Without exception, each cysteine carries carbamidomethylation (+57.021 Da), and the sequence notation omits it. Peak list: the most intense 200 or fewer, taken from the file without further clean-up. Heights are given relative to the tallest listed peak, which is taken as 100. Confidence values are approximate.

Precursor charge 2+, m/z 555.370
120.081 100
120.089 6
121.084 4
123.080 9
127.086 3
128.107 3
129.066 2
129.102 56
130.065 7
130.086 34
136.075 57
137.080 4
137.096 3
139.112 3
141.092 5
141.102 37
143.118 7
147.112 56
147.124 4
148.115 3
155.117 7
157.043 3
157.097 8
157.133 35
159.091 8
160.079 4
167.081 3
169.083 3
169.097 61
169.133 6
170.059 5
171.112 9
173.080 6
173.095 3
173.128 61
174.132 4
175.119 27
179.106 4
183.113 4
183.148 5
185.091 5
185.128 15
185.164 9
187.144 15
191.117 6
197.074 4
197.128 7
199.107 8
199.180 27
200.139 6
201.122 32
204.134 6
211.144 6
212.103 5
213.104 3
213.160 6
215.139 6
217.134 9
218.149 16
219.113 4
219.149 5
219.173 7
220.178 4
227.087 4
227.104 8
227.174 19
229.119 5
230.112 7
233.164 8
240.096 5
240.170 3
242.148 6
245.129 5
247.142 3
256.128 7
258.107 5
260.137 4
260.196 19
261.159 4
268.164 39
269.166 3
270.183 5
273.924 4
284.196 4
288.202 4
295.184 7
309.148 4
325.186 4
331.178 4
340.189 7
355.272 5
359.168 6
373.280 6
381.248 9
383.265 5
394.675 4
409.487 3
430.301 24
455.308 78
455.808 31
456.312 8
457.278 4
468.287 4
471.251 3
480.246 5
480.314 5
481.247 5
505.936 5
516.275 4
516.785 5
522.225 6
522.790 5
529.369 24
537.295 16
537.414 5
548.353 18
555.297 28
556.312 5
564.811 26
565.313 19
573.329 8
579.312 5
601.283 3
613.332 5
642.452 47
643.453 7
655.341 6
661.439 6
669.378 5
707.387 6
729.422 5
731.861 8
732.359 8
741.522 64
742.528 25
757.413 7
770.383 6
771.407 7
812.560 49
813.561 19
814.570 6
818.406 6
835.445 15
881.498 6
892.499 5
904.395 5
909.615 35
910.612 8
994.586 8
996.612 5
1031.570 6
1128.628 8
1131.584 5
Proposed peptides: {"LSPAVIVGLLK": "90%"}
Elemental formula: C53H96N12O13 | Theoretical neutral mass: 1108.7220 Da | Intensity explained: 42% | Protein match: D-3-phosphoglycerate dehydrogenase (PHGDH, O43175) | Neutral mass: 1108.725 Da | Stretches of unproven order: L1-S2
Marked peaks:
mz,ion
129.10,y1-H2O+
130.09,y1-NH3+
147.11,y1+
148.12,y1+ isotope
173.13,a2+
174.13,a2+ isotope
183.11,b2-H2O+
201.12,b2+
256.13,internal SPA
260.20,y2+
268.16,internal PAV
269.17,internal PAV isotope
270.18,a3+
284.20,internal AVI
355.27,y3-H2O+
373.28,y3+
381.25,internal PAVI
383.27,internal AVIV
430.30,y4+
455.31,y9++
455.81,y9++ isotope
456.31,y9++ 2nd isotope
480.31,internal PAVIV
529.37,y5+
642.45,y6+
643.45,y6+ isotope
741.52,y7+
742.53,y7+ isotope
812.56,y8+
813.56,y8+ isotope
814.57,y8+ 2nd isotope
909.62,y9+
910.61,y9+ isotope

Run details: Sample: Homo sapiens. The sample: run type: fraction series; strain: HEK293; material: cells; dose: 1 mg peptide; fraction: 06. How were the ions fragmented? By HCD.